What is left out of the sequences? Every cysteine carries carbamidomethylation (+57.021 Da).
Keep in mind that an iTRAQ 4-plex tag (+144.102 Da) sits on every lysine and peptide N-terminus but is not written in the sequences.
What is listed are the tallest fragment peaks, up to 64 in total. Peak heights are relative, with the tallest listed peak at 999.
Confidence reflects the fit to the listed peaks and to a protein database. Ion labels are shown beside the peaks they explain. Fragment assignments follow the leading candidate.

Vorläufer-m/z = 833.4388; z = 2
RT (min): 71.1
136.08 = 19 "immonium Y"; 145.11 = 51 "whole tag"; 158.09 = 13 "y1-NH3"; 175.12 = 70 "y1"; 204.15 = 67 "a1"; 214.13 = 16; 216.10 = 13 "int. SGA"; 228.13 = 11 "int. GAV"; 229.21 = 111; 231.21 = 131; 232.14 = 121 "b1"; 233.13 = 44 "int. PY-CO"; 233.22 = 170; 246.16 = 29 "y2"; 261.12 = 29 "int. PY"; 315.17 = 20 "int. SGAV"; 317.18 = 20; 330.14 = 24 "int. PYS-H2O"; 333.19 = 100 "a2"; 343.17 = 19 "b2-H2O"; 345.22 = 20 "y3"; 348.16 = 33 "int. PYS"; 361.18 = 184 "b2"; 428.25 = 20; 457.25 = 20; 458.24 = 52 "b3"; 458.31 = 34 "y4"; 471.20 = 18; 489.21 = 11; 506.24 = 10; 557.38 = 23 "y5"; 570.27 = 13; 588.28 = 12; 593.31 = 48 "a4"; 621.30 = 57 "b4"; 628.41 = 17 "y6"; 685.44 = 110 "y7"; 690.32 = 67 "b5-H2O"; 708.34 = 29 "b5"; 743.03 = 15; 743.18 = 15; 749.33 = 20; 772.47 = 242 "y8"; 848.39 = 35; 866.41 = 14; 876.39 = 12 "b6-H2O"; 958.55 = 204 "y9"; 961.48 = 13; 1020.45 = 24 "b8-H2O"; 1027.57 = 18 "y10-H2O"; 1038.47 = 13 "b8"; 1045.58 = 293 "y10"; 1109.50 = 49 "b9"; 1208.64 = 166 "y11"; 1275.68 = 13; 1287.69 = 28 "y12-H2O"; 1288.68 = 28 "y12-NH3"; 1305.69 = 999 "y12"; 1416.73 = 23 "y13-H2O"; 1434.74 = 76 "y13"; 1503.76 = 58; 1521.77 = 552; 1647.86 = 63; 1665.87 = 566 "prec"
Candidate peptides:
1. SEPYSWSGAVLVAR (confident, 99%)
Mods: only the fixed ones
Elemental formula: C73[13C]3H116N19[15N]O22
Monoisotopic mass: 1664.8644 Da
Explained intensity: 75%
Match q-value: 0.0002
Measured neutral mass: 1664.863 Da
Order not fixed by the main ion series: none

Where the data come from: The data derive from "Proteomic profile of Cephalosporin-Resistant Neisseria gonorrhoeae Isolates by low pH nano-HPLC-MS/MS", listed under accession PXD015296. The sample originates from Neisseria gonorrhoeae. Cells grown 20 h on GC agar, lysed in urea/SDS with sonication, reduced, alkylated, acetone-precipitated, trypsin-digested, iTRAQ 4plex labelled and pooled; high-pH RP fractionation into 12 fractions; nano-LC C18 on Q Exactive. Sample conditions: material: cells; medium: GC agar; time: 20 h growth; extract: whole-cell lysate, tryptic peptides; itraq channels: reference strain ATCC 49226 (114) and three cephalosporin-resistant clinical isolates (115, 116, 117). Protease: trypsin. The instrument was Q Exactive.